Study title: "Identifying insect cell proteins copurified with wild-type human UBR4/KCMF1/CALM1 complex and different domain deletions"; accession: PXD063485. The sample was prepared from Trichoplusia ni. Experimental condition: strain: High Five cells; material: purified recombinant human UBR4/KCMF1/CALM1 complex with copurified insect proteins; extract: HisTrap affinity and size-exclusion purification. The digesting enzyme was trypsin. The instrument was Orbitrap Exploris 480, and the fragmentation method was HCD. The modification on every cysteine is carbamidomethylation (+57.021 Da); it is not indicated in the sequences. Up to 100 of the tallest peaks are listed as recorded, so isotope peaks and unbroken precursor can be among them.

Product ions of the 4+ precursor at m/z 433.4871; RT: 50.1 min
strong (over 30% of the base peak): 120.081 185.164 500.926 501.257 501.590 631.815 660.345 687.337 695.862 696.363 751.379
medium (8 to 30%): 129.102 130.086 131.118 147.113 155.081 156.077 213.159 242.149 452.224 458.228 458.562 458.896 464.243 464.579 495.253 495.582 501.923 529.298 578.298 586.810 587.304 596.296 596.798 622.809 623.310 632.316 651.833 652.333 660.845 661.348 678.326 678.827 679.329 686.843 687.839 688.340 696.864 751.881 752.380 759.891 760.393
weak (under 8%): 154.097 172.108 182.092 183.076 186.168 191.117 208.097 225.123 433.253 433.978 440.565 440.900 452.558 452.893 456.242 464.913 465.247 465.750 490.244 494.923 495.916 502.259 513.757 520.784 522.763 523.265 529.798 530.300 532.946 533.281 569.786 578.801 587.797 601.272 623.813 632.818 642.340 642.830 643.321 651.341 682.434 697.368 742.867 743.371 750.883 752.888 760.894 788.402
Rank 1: VLQAFDRLQQRNDK
How sure: 0.99
Competing matches: none found
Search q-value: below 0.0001 | Protein match: E3 ubiquitin protein ligase (LOC113491748, A0A7E5V8V6) | Precursor neutral mass: 1729.919 Da | Order not fixed by the main ion series: V1-L2, R7-L8, Q10-D13
Marked peaks:
120.081 imm. F
129.102 y1-H2O
130.086 y1-NH3
147.113 y1
185.164 a2
186.168 a2 iso1
213.159 b2
242.149 internal LQ
440.565 y10+++
440.900 y10+++ iso1
464.243 y11+++
464.579 y11+++ iso1
464.913 y11+++ iso2
490.244 internal AFDR
520.784 y8-NH3++
529.298 y8++
529.798 y8++ iso1
530.300 y8++ iso2
578.298 y9-NH3++
578.801 y9-NH3++ iso1
586.810 y9++
642.340 y5-H2O
643.321 y5-NH3
651.341 y10-H2O++
651.833 y10-NH3++
652.333 y10-NH3++ iso1
660.345 y5
661.348 y5 iso1
695.862 y11++
696.363 y11++ iso1
696.864 y11++ iso2
697.368 y11++ iso3
750.883 y12-H2O++
751.379 y12-NH3++
751.881 y12-NH3++ iso1
752.380 y12-NH3++ iso2
752.888 y12-NH3++ iso3
759.891 y12++
760.393 y12++ iso1
760.894 y12++ iso2
788.402 y6